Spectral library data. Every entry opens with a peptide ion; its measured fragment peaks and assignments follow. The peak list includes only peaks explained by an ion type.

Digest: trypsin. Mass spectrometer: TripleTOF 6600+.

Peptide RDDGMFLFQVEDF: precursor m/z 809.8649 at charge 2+
1110.509		100 <b9>
835.370		78 <b7>
120.080		78 <F immonium>
722.306		44 <b6>
1209.556		44 <b10>
575.231		33 <b5>
1338.633		33 <b11>
102.057		22 <E immonium>
166.084		22 <y1>
281.118		22 <y2>
1192.540		22 <b10-NH3>
ID confidence: almost certain, 99%

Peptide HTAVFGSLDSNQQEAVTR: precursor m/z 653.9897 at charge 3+
703.369		100 <y6>
831.422		64 <y7>
409.217		39 <b4>
446.266		36 <y4>
682.337		36 <b7-H2O>
1015.488		36 <b10>
556.290		29 <b5>
928.438		29 <b9>
276.167		29 <y2>
375.232		29 <y3>
1147.548		22 <y10>
629.295		21 <b12++>
700.350		21 <b7>
813.408		21 <y7-H2O>
1032.523		21 <y9>
1129.534		21 <b11>
239.112		14 <b2>
243.109		14 <int(NQ)>
272.159		14 <int(TAV)>
814.397		14 <y7-NH3>
1404.685		6 <y13>
ID confidence: almost certain, 99%